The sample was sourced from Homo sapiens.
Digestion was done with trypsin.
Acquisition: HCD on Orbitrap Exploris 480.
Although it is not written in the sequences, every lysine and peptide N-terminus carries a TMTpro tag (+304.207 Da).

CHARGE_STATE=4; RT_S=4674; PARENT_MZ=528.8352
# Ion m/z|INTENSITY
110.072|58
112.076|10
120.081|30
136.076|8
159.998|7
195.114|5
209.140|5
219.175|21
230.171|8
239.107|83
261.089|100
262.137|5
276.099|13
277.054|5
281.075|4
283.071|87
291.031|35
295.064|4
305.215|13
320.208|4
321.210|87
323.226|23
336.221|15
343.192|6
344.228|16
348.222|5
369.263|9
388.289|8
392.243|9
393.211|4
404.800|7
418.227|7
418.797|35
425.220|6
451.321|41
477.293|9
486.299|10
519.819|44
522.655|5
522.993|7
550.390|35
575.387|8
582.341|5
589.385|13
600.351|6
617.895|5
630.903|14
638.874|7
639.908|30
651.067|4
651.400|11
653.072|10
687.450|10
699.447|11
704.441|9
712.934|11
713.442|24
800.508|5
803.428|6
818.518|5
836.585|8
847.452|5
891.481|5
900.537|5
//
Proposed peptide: KVPPFTFHVK, 0.99
Mods: only the fixed ones; Monoisotopic mass: 2111.3077 Da; Error: +1.9 ppm; Bond coverage: 7 of 9; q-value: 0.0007; From protein: Caveolae-associated protein 1 (CAVIN1, Q6NZI2); Protein positions: 317-326; Organism: Homo sapiens; Observed mass: 2111.312 Da; Specificity: one end was not made by the enzyme; Order not shown by the fragments: P3-F5
Fragment matches: y1 at 451.321; y2 at 550.390; y3 at 687.450; y3^2 at 344.228; y8^2 at 638.874; b1^2 at 369.263; b2 at 836.585; b2^2 at 418.797; b5^2 at 589.385; b6^2 at 639.908; b7^2 at 713.442; b6-H2O^2 at 630.903; b7-H2O^2 at 704.441; immonium H at 110.072; immonium F at 120.081; cleaved tag at 305.215